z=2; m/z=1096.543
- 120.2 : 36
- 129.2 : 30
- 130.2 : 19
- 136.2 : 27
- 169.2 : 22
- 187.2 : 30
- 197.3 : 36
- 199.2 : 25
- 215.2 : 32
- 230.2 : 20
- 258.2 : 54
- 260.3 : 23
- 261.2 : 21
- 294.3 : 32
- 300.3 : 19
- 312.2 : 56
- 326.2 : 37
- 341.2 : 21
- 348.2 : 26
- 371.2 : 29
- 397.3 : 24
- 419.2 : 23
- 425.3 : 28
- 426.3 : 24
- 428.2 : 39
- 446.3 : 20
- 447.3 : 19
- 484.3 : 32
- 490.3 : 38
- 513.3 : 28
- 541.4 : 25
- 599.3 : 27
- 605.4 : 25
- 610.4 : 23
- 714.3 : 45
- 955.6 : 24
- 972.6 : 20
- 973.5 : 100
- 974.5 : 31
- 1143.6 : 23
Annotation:
y2 +IK	260.3
y4 +N(deam)D	490.3
y5 +D	605.4
y9	973.5
y11 +GL	1143.6
b2 +LT	215.2
y1-18	129.2
y9-18	955.6
b2-18	197.3
b3-18	326.2
a2	187.2
imm(F)	120.2
y9 iso1	974.5
Candidate: LTEMGFPC(cam)IGLPGTIDN(deam)DIK
Est. probability: 80%

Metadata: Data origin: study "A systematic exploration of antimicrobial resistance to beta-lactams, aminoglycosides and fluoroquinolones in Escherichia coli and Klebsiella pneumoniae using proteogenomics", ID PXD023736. Organism: Escherichia coli. The peptides come from proteins digested with trypsin. MS2 spectra: HCD, acquired on Orbitrap Fusion Lumos. Fragments were measured at unit resolution, so match them within 0.5 m/z.